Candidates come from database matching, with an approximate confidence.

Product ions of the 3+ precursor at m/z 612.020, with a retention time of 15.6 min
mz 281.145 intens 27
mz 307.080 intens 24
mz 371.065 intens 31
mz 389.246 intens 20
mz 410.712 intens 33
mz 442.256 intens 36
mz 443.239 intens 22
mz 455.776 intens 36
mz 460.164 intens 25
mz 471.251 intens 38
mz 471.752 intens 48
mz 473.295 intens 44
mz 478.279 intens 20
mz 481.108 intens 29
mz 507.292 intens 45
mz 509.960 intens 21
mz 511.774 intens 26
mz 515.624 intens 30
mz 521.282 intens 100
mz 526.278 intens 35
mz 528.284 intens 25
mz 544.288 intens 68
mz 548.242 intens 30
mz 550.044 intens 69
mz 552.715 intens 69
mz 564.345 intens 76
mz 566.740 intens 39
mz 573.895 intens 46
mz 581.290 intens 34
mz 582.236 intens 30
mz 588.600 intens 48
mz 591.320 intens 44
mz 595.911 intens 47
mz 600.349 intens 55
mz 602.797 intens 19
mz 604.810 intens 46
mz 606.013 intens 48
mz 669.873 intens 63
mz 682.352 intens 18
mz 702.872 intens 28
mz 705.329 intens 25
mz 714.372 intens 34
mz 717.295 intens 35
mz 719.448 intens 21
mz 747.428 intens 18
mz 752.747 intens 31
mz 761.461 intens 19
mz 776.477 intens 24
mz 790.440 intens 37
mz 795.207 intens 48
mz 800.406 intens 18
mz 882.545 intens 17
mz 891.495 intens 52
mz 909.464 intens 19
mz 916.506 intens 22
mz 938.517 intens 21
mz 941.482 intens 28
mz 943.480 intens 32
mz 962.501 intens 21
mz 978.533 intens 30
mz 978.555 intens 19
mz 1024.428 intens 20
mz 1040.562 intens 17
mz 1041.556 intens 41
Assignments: y4 (478.28), y6 +LK (719.45), y7 +G (776.48), y8 +D (891.50), y9 +S (978.53), b4 (443.24), b5 +T (544.29), b5-H2O (526.28), b10-H2O (1040.56), b13-H2O 2+ (669.87), p-H2O 3+ (606.01)
Suggested sequence: RTQGTKIASDGLKGRVF (90%)
PTMs: none
Share of listed intensity explained: 18%
Source protein: Small ribosomal subunit protein eS1 (Rps3a, P97351)
Position in protein: 51-67
Protein's organism: Mus musculus

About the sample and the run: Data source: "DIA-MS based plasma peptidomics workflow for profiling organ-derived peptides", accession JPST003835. The material is from Mus musculus. Peptides analyzed as is, no protease digest. The instrument was timsTOF HT.